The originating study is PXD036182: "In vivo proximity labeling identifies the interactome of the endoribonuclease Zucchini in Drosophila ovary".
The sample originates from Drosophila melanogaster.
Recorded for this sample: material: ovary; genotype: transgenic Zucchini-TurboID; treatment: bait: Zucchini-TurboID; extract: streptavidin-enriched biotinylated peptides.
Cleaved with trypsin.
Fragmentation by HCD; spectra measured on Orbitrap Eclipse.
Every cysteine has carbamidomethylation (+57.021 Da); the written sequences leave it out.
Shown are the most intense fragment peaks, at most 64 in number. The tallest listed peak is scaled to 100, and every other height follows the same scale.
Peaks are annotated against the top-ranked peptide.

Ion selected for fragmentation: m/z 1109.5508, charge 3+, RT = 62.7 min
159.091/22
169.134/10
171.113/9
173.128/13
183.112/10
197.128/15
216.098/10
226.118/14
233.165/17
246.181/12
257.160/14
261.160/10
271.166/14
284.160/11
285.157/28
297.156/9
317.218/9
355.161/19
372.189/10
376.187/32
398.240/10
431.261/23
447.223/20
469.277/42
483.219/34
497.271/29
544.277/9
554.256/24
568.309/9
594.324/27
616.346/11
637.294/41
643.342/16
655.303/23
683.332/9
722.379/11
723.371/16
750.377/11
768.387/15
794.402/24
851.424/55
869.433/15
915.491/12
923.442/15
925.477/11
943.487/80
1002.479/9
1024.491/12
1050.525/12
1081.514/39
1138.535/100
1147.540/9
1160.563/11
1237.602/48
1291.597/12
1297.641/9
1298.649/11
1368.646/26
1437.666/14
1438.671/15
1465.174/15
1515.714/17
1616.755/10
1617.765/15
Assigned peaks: internal PV-CO 169.134, internal AV 171.113, internal PV 197.128, internal GGT 216.098, internal PGA 226.118, a2 233.165, y2 246.181, b2 261.160, internal PVS 284.160, internal NAV 285.157, y3 317.218, internal PGAE 355.161, b3 376.187, y4 431.261, b4 447.223, internal PGAEQ 483.219, internal PVSGGV 497.271, b5 544.277, internal PGAEQA 554.256, y5 594.324, b6 643.342, y6 723.371, y7 794.402, a10 915.491, y8 923.442, b10-H2O 925.477, b10 943.487, y9 1024.491, y10 1081.514, y11 1138.535, y12 1237.602, b14 1297.641, b14 isotope 1298.649, y13 1368.646, y14 1515.714, y15 1616.755, y15 isotope 1617.765
Possible peptides: {"FIDAPVSGGVPGAEQATLTFMVGGTEAEYNAVK": 0.99}
PTMs: none; Error: +3.9 ppm; Bond coverage: 21 of 32; Source protein: 3-hydroxyisobutyrate dehydrogenase, mitochondrial (Hibadh, Q9V8M5); Taxon: Drosophila melanogaster; Residues the ladder does not order: F1-I2, S7-V10, P11-E14, Q15-L18, V32-K33